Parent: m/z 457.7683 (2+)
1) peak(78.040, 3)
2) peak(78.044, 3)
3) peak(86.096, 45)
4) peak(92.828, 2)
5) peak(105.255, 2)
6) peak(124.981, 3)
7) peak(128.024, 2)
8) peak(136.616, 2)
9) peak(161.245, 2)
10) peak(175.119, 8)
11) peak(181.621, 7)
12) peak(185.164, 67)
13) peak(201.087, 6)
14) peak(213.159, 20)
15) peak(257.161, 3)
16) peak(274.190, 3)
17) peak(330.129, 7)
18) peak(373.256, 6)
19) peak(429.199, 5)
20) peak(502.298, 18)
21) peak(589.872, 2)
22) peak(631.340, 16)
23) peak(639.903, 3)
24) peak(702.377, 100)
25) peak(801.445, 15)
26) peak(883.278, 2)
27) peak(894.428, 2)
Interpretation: LVAEEVVR
Estimated confidence: confident
Elemental formula: C40H71N11O13
Mass error: -1.3 ppm
Intensity explained: 90%
Backbone bonds with an ion: 7 of 7
Organism: Arabidopsis thaliana
Precursor neutral mass: 913.522 Da
Order taken from the database: none
Interpreted peaks:
702.377 → y6
185.164 → a2
86.096 → L/I immonium
213.159 → b2
502.298 → y4
631.340 → y5
801.445 → y7
175.119 → y1
330.129 → int AEE
201.087 → int AE
373.256 → y3
429.199 → int VAEE
274.190 → y2
257.161 → y2-NH3

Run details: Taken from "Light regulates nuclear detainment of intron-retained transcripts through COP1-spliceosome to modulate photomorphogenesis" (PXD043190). The sample analysed here came from Arabidopsis thaliana. Sample details: genotype: DCS1 overexpression (YFP tag); treatment: immunoprecipitation bait DCS1 (YFP tag). Proteolysis: trypsin. For these measurements the instrument was Orbitrap Fusion and fragmentation was done by HCD.